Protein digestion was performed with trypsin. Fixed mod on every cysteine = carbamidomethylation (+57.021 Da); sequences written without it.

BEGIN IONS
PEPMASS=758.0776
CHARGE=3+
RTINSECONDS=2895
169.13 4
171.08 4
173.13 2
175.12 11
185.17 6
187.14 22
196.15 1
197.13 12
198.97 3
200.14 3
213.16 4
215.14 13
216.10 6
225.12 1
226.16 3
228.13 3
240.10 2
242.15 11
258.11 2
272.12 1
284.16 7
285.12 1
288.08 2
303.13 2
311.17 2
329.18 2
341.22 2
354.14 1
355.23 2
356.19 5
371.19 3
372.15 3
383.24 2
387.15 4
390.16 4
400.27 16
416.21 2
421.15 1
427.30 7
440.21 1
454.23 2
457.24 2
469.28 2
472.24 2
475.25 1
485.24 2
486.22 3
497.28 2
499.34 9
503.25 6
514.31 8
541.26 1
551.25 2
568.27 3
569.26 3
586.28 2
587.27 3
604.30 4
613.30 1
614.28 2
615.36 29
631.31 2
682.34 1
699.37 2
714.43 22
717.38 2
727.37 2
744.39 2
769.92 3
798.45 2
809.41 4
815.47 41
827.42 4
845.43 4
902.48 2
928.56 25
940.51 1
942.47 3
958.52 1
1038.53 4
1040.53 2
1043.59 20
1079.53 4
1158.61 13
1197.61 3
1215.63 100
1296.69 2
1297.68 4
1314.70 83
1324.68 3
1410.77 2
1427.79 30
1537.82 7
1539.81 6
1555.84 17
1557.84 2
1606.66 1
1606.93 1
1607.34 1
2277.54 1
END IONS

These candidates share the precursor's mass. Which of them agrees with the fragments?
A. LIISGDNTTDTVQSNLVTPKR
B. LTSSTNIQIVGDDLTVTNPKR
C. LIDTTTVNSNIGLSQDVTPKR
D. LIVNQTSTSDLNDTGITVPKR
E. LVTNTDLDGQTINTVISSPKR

Option B. Matched b and y fragment ions: 2 for A, 18 for B, 4 for C, 3 for D and 3 for E.

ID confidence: highly likely, 95%
Fragment matches: y1 175.12, internal IV-CO 185.17, a2 187.14, b2-H2O 197.13, internal NI-CO 200.14, internal IV 213.16, b2 215.14, internal TN 216.10, internal PK 226.16, internal NI 228.13, internal IQ 242.15, internal VGD 272.12, b3-H2O 284.16, internal STN-H2O 285.12, internal GDD 288.08, internal STN 303.13, internal TNI-H2O 311.17, internal TNI 329.18, internal QIV 341.22, internal IQI 355.23, internal NIQ 356.19, b4-H2O 371.19, y3-NH3 383.24, internal VGDD 387.15, internal SSTN 390.16, y3 400.27, internal STNI 416.21, internal TNIQ 457.24, internal NIQI 469.28, b5-H2O 472.24, y4-NH3 497.28, y4 514.31, b6-H2O 586.28, b6-NH3 587.27, b6 604.30, y5 615.36, b7-H2O 699.37, y6 714.43, b7 717.38, y14-NH3^2 769.92, y7-NH3 798.45, y7 815.47, b8-H2O 827.42, b8 845.43, y8 928.56, b9-H2O 940.51, b9 958.52, y9 1043.59, y10 1158.61, y11-H2O 1197.61, y11 1215.63, y12-H2O 1296.69, y12-NH3 1297.68, y12 1314.70, y13-NH3 1410.77, y13 1427.79, y14 1555.84